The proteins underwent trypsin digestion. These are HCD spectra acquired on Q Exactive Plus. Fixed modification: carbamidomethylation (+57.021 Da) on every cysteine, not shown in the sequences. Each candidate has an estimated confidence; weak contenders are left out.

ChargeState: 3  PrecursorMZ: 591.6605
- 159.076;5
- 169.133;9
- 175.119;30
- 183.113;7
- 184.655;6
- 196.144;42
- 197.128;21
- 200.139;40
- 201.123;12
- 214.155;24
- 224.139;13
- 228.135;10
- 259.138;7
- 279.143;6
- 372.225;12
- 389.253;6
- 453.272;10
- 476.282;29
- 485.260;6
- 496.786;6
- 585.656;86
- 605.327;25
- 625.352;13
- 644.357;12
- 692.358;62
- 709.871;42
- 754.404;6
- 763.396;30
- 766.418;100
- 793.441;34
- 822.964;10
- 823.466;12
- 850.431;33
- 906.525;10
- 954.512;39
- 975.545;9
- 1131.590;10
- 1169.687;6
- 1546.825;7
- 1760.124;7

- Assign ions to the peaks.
  766.418 = y14++, 585.656 = prec-H2O+++, 692.358 = y6, 709.871 = y13++, 793.441 = b7-NH3, 850.431 = y8, 763.396 = y7, 175.119 = y1, 476.282 = y4, 605.327 = y5, 214.155 = a2, 224.139 = b2-H2O, 625.352 = b5-NH3, 201.123 = internal-IS, 372.225 = y3-NH3, 644.357 = y12++, 823.466 = y15++ M+1, 906.525 = b8-NH3, 1131.590 = y11, 453.272 = b8-H2O++, 822.964 = y15++, 183.113 = internal-IS-H2O, 259.138 = y2-NH3, 496.786 = b9-H2O++, 389.253 = y3, 159.076 = internal-SA

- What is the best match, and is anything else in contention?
  1. QLLMRPAISASESITR 99%

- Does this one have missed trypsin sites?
  No missed sites.

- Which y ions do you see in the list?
  y1, y3, y4, y5, y6, y7, y8, y11, y12, y13, y14 and y15.